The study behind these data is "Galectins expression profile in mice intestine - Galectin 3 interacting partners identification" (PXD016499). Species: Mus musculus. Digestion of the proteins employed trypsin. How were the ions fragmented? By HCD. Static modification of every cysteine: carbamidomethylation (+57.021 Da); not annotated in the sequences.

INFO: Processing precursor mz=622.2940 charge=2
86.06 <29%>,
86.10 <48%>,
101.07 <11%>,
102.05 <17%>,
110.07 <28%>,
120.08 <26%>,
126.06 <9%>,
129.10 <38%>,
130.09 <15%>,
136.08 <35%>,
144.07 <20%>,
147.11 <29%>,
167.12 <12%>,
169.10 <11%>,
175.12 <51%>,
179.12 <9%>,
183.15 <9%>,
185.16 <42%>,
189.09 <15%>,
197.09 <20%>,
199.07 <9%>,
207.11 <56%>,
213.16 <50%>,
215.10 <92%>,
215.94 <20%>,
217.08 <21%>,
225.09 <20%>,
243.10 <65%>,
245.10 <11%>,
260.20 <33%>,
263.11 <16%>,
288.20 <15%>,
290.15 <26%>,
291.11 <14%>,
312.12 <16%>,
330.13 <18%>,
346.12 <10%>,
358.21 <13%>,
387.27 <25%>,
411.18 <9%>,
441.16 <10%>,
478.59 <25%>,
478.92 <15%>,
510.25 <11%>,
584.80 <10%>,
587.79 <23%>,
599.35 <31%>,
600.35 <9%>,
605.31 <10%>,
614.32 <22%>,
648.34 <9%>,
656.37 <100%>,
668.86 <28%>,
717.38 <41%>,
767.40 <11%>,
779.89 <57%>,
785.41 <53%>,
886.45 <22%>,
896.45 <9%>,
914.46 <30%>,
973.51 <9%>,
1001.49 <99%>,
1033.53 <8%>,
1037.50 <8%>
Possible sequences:
1) [+42.0106]-AESEEGPDVLR (85%)
Mods: acetylation on the N-terminus
Formula: C51H82N14O22
Monoisotopic mass: 1242.5728 Da
Mass error: +0.5 ppm
Intensity explained: 53%
Backbone bonds with an ion: 8 of 10
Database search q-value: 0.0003
Protein match: Protein transport protein Sec23B (Sec23b, Q9D662)
Location: 536-546
Organism: Mus musculus
Fragment assignments: 175.12: y1 | 288.20: y2 | 387.27: y3 | 599.35: y5 | 656.37: y6 | 785.41: y7 | 914.46: y8 | 1001.49: y9 | 243.10: b2 | 330.13: b3 | 767.40: y7-H2O | 896.45: y8-H2O | 225.09: b2-H2O | 312.12: b3-H2O | 441.16: b4-H2O | 86.06: a1 | 215.10: a2 | 185.16: int(VL-CO) | 189.09: int(ES-CO) | 199.07: int(ES-H2O) | 213.16: int(VL) | 217.08: int(ES) | 346.12: int(ESE) | 86.10: imm. L/I | 102.05: imm. E